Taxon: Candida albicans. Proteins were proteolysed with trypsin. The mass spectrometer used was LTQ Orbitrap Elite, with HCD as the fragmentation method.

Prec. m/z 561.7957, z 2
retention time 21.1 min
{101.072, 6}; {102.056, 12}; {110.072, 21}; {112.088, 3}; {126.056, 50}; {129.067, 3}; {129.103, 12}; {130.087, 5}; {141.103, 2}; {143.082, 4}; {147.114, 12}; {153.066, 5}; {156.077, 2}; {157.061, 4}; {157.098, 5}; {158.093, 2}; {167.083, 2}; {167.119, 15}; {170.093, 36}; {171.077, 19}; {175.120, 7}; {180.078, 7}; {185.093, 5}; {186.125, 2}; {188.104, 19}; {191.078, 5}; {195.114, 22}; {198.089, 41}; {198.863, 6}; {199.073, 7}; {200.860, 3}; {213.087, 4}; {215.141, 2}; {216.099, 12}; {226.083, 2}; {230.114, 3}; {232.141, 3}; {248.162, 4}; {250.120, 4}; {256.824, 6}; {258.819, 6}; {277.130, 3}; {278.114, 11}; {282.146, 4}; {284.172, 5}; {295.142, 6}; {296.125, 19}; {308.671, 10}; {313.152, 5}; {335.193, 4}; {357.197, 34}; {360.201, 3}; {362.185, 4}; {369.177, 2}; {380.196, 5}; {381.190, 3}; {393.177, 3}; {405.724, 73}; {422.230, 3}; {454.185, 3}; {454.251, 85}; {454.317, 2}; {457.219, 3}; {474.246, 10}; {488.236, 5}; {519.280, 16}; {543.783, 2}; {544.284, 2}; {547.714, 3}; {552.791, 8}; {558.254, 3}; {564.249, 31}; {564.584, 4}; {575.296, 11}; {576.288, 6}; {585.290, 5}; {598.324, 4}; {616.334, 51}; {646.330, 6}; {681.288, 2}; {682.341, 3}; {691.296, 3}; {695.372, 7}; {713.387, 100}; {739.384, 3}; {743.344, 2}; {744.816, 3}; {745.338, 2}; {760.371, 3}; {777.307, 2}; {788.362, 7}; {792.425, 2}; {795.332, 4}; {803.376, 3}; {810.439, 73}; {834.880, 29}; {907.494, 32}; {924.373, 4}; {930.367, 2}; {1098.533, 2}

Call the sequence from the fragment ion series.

Taking the precursor at m/z 561.7957 with its charge of 2+, we get a neutral mass of 1121.577 Da.

y series, read from the C-terminus, beginning at water plus a proton (19.018):
y1 147.114: +128.096 = K
y2 248.162: +101.048 = T
y3 335.193: +87.031 = S
y4 422.230: +87.037 = S
y5 519.280: +97.050 = P
y6 616.334: +97.054 = P
y7 713.387: +97.053 = P
y8 810.439: +97.052 = P
y9 907.494: +97.055 = P
What remains between the final y ion and the whole peptide (MH+)? 215.09 = a gap (could be N + T, or Q + S, in either order)

b-ion ladder, read starting at the N-terminus, from a single proton (1.007):
b2 216.099: +215.092 = a gap (could be N + T, or Q + S, in either order)
b3 313.152: +97.053 = P

These singly charged ions give only part of the sequence: [215.092 Da]PPPPPSSTK.

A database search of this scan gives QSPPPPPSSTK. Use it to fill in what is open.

Gap 215.092 -> QS (215.091)
The peptide's calculated mass is 1121.572 Da.

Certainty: near certain
Identified fragments: 101.072: a1+, 129.103: y1-H2O+, 130.087: y1-NH3+, 147.114: y1+, 157.098: internal-SP-CO, 167.083: internal-SP-H2O, 167.119: internal-PP-CO, 185.093: internal-SP, 188.104: a2+, 195.114: internal-PP, 198.089: b2-H2O+, 199.073: b2-NH3+, 216.099: b2+, 248.162: y2+, 282.146: internal-SPP, 295.142: b3-H2O+, 296.125: b3-NH3+, 308.671: y6++, 313.152: b3+, 335.193: y3+, 357.197: y7++, 369.177: internal-PPSS, 393.177: b4-NH3+, 405.724: y8++, 422.230: y4+, 454.251: y9++, 519.280: y5+, 552.791: p-H2O++, 598.324: y6-H2O+, 616.334: y6+, 695.372: y7-H2O+, 713.387: y7+, 792.425: y8-H2O+, 810.439: y8+, 907.494: y9+